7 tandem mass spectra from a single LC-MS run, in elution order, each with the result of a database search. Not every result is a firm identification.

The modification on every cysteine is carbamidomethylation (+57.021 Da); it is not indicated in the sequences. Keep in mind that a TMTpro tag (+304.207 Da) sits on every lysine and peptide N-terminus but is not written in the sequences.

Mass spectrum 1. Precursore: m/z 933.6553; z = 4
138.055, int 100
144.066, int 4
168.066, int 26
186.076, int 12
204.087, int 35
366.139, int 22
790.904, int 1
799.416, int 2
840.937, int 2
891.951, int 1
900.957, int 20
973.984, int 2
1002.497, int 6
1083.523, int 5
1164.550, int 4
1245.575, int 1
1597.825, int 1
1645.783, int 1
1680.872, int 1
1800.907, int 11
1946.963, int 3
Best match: not identified

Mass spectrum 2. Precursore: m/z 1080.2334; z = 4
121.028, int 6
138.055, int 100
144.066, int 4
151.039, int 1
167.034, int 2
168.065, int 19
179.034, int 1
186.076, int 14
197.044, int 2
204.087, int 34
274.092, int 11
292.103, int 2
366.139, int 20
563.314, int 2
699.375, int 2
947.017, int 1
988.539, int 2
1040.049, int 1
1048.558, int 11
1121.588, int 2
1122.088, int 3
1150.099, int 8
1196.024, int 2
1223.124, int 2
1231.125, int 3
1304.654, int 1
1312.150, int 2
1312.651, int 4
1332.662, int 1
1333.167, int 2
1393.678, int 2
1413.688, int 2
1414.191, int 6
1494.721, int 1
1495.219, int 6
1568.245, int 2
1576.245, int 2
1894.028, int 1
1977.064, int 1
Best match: no reliable match

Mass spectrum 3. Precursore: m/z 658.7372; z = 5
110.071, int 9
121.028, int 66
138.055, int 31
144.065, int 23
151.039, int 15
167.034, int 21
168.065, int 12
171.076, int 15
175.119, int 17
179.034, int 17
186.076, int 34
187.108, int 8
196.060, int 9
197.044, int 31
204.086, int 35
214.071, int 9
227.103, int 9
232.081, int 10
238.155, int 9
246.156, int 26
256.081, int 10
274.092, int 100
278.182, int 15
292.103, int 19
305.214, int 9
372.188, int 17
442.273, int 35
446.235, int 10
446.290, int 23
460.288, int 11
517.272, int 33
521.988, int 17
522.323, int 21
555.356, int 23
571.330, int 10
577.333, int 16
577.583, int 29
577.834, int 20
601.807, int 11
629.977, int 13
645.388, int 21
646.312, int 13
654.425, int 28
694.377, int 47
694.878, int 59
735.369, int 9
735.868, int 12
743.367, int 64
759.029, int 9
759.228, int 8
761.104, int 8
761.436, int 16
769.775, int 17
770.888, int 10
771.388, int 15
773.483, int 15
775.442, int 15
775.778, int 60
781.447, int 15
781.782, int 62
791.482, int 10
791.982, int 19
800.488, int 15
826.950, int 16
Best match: HLVTTVPKDPEAAEAR + O-linked sugar of composition HexNAc1Hex1NeuAc2 (+947.323 Da) (site open) (90%)
Peak annotations:
110.071, int 9 (imm. H)
121.028, int 66 (?)
138.055, int 31 (oxonium HexNAc fragment)
144.065, int 23 (oxonium HexNAc fragment)
151.039, int 15 (?)
167.034, int 21 (?)
168.065, int 12 (oxonium HexNAc-2H2O)
171.076, int 15 (?)
175.119, int 17 (y(1))
179.034, int 17 (?)
186.076, int 34 (oxonium HexNAc-H2O)
187.108, int 8 (?)
196.060, int 9 (?)
197.044, int 31 (?)
204.086, int 35 (oxonium HexNAc)
214.071, int 9 (?)
227.103, int 9 (internal PE)
232.081, int 10 (?)
238.155, int 9 (?)
246.156, int 26 (y(2))
256.081, int 10 (?)
274.092, int 100 (oxonium NeuAc-H2O)
278.182, int 15 (b(2)++)
292.103, int 19 (oxonium NeuAc)
305.214, int 9 (tag ion)
372.188, int 17 (y(7)++)
442.273, int 35 (b(1))
446.235, int 10 (y(4))
446.290, int 23 (?)
460.288, int 11 (?)
517.272, int 33 (y(5))
521.988, int 17 (?)
522.323, int 21 (?)
555.356, int 23 (b(2))
571.330, int 10 (?)
577.333, int 16 (?)
577.583, int 29 (?)
577.834, int 20 (?)
601.807, int 11 (?)
629.977, int 13 (?)
645.388, int 21 (internal PKD)
646.312, int 13 (y(6))
654.425, int 28 (b(3))
694.377, int 47 (y(10)++)
694.878, int 59 (y(10)++ isotope)
735.369, int 9 (?)
735.868, int 12 (?)
743.367, int 64 (y(7))
759.029, int 9 (?)
759.228, int 8 (?)
761.104, int 8 (?)
761.436, int 16 (?)
769.775, int 17 (?)
770.888, int 10 (?)
771.388, int 15 (?)
773.483, int 15 (?)
775.442, int 15 (?)
775.778, int 60 (?)
781.447, int 15 (Y0+++)
781.782, int 62 (?)
791.482, int 10 (b(9)-H2O++)
791.982, int 19 (b(9)-NH3++)
800.488, int 15 (b(9)++)
826.950, int 16 (?)

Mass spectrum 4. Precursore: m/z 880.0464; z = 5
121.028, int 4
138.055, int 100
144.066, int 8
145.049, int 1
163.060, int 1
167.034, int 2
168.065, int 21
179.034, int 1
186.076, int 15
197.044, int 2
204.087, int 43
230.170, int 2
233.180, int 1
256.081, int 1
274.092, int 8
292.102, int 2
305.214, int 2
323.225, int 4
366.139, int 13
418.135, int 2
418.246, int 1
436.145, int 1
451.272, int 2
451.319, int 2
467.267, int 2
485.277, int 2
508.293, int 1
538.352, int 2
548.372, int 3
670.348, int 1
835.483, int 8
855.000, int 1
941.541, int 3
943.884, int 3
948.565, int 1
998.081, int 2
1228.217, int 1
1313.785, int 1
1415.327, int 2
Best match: TQLAKNETLALPAESK plus an N-glycan near 1769 Da; its composition is open, taking the precursor as the M+1 isotope peak (90%)
Peak annotations:
121.028, int 4 (?)
138.055, int 100 (oxonium HexNAc fragment)
144.066, int 8 (oxonium HexNAc fragment)
145.049, int 1 (?)
163.060, int 1 (?)
167.034, int 2 (?)
168.065, int 21 (oxonium HexNAc-2H2O)
179.034, int 1 (?)
186.076, int 15 (oxonium HexNAc-H2O)
197.044, int 2 (?)
204.087, int 43 (oxonium HexNAc)
230.170, int 2 (?)
233.180, int 1 (?)
256.081, int 1 (?)
274.092, int 8 (?)
292.102, int 2 (?)
305.214, int 2 (tag ion)
323.225, int 4 (?)
366.139, int 13 (oxonium HexHexNAc)
418.135, int 2 (?)
418.246, int 1 (y(5)++)
436.145, int 1 (?)
451.272, int 2 (?)
451.319, int 2 (y(1))
467.267, int 2 (?)
485.277, int 2 (?)
508.293, int 1 (?)
538.352, int 2 (y(2))
548.372, int 3 (?)
670.348, int 1 (?)
835.483, int 8 (y(5))
855.000, int 1 (?)
941.541, int 3 (?)
943.884, int 3 (Y1+++)
948.565, int 1 (y(6))
998.081, int 2 (?)
1228.217, int 1 (?)
1313.785, int 1 (Y0++)
1415.327, int 2 (Y1++)

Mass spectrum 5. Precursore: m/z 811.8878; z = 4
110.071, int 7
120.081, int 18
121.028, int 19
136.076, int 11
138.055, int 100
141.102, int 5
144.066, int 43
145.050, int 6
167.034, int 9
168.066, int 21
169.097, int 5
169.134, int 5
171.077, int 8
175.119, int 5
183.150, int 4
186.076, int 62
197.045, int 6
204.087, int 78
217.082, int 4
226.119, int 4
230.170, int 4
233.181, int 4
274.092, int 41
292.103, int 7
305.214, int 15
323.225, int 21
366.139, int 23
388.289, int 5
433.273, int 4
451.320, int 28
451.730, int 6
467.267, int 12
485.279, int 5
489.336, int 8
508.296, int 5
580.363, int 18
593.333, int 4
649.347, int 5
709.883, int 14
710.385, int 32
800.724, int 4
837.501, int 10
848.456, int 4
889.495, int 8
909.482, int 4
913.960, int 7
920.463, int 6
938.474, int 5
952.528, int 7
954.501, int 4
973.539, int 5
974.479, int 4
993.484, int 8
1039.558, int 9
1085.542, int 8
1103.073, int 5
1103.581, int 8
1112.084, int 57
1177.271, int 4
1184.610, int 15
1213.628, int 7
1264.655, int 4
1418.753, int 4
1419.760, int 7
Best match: QESSTTFVSDGSLEK + O-linked sugar of composition HexNAc2Hex2NeuAc1 (+1021.360 Da) (site open) (90%)
Peak annotations:
110.071, int 7 (?)
120.081, int 18 (imm. F)
121.028, int 19 (?)
136.076, int 11 (?)
138.055, int 100 (oxonium HexNAc fragment)
141.102, int 5 (?)
144.066, int 43 (oxonium HexNAc fragment)
145.050, int 6 (?)
167.034, int 9 (?)
168.066, int 21 (oxonium HexNAc-2H2O)
169.097, int 5 (?)
169.134, int 5 (?)
171.077, int 8 (?)
175.119, int 5 (?)
183.150, int 4 (?)
186.076, int 62 (oxonium HexNAc-H2O)
197.045, int 6 (?)
204.087, int 78 (oxonium HexNAc)
217.082, int 4 (internal ES)
226.119, int 4 (?)
230.170, int 4 (?)
233.181, int 4 (?)
274.092, int 41 (oxonium NeuAc-H2O)
292.103, int 7 (oxonium NeuAc)
305.214, int 15 (tag ion)
323.225, int 21 (?)
366.139, int 23 (oxonium HexHexNAc)
388.289, int 5 (?)
433.273, int 4 (b(1))
451.320, int 28 (y(1))
451.730, int 6 (?)
467.267, int 12 (?)
485.279, int 5 (?)
489.336, int 8 (?)
508.296, int 5 (?)
580.363, int 18 (y(2))
593.333, int 4 (?)
649.347, int 5 (b(3))
709.883, int 14 (?)
710.385, int 32 (?)
800.724, int 4 (?)
837.501, int 10 (y(5))
848.456, int 4 (?)
889.495, int 8 (?)
909.482, int 4 (?)
913.960, int 7 (?)
920.463, int 6 (b(6)-H2O)
938.474, int 5 (b(6))
952.528, int 7 (y(6))
954.501, int 4 (?)
973.539, int 5 (?)
974.479, int 4 (?)
993.484, int 8 (?)
1039.558, int 9 (y(7))
1085.542, int 8 (b(7))
1103.073, int 5 (?)
1103.581, int 8 (?)
1112.084, int 57 (Y0++)
1177.271, int 4 (?)
1184.610, int 15 (b(8))
1213.628, int 7 (Y1++)
1264.655, int 4 (?)
1418.753, int 4 (?)
1419.760, int 7 (?)

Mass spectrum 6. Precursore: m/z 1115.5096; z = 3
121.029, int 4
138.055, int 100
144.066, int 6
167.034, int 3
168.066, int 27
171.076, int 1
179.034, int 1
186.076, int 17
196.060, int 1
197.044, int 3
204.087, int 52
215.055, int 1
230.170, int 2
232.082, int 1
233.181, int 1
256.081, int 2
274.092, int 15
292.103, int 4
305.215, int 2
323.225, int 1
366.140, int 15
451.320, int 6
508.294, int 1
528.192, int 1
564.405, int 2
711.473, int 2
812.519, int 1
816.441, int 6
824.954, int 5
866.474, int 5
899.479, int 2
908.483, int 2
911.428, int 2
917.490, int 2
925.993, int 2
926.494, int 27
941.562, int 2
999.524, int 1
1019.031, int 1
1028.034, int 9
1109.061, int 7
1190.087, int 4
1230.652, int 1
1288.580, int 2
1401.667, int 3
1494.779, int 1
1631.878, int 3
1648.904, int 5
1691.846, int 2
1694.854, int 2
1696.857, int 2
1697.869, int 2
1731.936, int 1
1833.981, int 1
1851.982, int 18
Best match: N[Glycan:HexNAc3Hex4Fuc1NeuAc1]SSDETFLK selected as M+1 (90%)
Peak annotations:
121.029, int 4 (?)
138.055, int 100 (oxonium HexNAc fragment)
144.066, int 6 (oxonium HexNAc fragment)
167.034, int 3 (?)
168.066, int 27 (oxonium HexNAc-2H2O)
171.076, int 1 (?)
179.034, int 1 (?)
186.076, int 17 (oxonium HexNAc-H2O)
196.060, int 1 (?)
197.044, int 3 (?)
204.087, int 52 (oxonium HexNAc)
215.055, int 1 (?)
230.170, int 2 (?)
232.082, int 1 (?)
233.181, int 1 (?)
256.081, int 2 (?)
274.092, int 15 (oxonium NeuAc-H2O)
292.103, int 4 (oxonium NeuAc)
305.215, int 2 (tag ion)
323.225, int 1 (?)
366.140, int 15 (oxonium HexHexNAc)
451.320, int 6 (y(1))
508.294, int 1 (?)
528.192, int 1 (oxonium Hex2HexNAc)
564.405, int 2 (y(2))
711.473, int 2 (y(3))
812.519, int 1 (y(4))
816.441, int 6 (?)
824.954, int 5 (Y0++)
866.474, int 5 (?)
899.479, int 2 (?)
908.483, int 2 (?)
911.428, int 2 (?)
917.490, int 2 (?)
925.993, int 2 (?)
926.494, int 27 (Y1++)
941.562, int 2 (y(5))
999.524, int 1 (Y1+Fuc++)
1019.031, int 1 (?)
1028.034, int 9 (Y2++)
1109.061, int 7 (Y3++)
1190.087, int 4 (Y4++)
1230.652, int 1 (y(8))
1288.580, int 2 (?)
1401.667, int 3 (?)
1494.779, int 1 (?)
1631.878, int 3 (?)
1648.904, int 5 (Y0)
1691.846, int 2 (?)
1694.854, int 2 (?)
1696.857, int 2 (?)
1697.869, int 2 (?)
1731.936, int 1 (?)
1833.981, int 1 (?)
1851.982, int 18 (Y1)

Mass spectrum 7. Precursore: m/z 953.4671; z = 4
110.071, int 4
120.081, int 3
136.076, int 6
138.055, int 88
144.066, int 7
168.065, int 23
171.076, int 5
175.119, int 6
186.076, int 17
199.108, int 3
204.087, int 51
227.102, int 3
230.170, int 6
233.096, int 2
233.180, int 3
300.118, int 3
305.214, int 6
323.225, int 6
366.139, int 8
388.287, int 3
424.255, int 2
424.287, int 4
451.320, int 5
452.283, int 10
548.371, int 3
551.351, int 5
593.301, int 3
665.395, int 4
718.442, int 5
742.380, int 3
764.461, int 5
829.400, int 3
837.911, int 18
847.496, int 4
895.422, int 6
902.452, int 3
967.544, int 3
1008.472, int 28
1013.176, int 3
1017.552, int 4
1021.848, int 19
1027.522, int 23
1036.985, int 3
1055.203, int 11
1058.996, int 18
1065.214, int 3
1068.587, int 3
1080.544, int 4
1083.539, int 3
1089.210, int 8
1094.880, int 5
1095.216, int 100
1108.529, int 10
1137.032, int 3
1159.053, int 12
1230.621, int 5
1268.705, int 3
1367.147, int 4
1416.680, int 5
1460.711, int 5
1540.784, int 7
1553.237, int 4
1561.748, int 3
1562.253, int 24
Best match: FVNVTVTPEDQCRPNNVCTGVLTR, carrying an N-glycan of composition HexNAc2Hex2 (+730.264 Da) at an undetermined site (90%)
Peak annotations:
110.071, int 4 (?)
120.081, int 3 (imm. F)
136.076, int 6 (?)
138.055, int 88 (oxonium HexNAc fragment)
144.066, int 7 (oxonium HexNAc fragment)
168.065, int 23 (oxonium HexNAc-2H2O)
171.076, int 5 (?)
175.119, int 6 (y(1))
186.076, int 17 (oxonium HexNAc-H2O)
199.108, int 3 (internal TP)
204.087, int 51 (oxonium HexNAc)
227.102, int 3 (internal PE)
230.170, int 6 (?)
233.096, int 2 (?)
233.180, int 3 (?)
300.118, int 3 (?)
305.214, int 6 (tag ion)
323.225, int 6 (?)
366.139, int 8 (oxonium HexHexNAc)
388.287, int 3 (?)
424.255, int 2 (?)
424.287, int 4 (a(1))
451.320, int 5 (?)
452.283, int 10 (b(1))
548.371, int 3 (?)
551.351, int 5 (b(2))
593.301, int 3 (?)
665.395, int 4 (b(3))
718.442, int 5 (?)
742.380, int 3 (?)
764.461, int 5 (b(4))
829.400, int 3 (y(14)-NH3++)
837.911, int 18 (y(14)++)
847.496, int 4 (b(5)-H2O)
895.422, int 6 (y(15)++)
902.452, int 3 (?)
967.544, int 3 (?)
1008.472, int 28 (y(17)++)
1013.176, int 3 (?)
1017.552, int 4 (?)
1021.848, int 19 (?)
1027.522, int 23 (Y0+++)
1036.985, int 3 (?)
1055.203, int 11 (?)
1058.996, int 18 (y(18)++)
1065.214, int 3 (?)
1068.587, int 3 (?)
1080.544, int 4 (?)
1083.539, int 3 (?)
1089.210, int 8 (?)
1094.880, int 5 (?)
1095.216, int 100 (Y1+++)
1108.529, int 10 (y(19)++)
1137.032, int 3 (?)
1159.053, int 12 (y(20)++)
1230.621, int 5 (y(11))
1268.705, int 3 (?)
1367.147, int 4 (?)
1416.680, int 5 (?)
1460.711, int 5 (?)
1540.784, int 7 (Y0++)
1553.237, int 4 (?)
1561.748, int 3 (?)
1562.253, int 24 (?)

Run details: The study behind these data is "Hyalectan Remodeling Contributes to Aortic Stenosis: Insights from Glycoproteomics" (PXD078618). Source organism: Homo sapiens. Sample details: material: aortic valve leaflet; extract: guanidine HCl extract, glycopeptide enriched (HILIC-Z); multiplexed groups: control valve, noncalcified and calcified regions of diseased valve, pooled reference. Enzymatic digestion was performed using trypsin. Spectra were acquired by HCD fragmentation; the instrument was Orbitrap Ascend.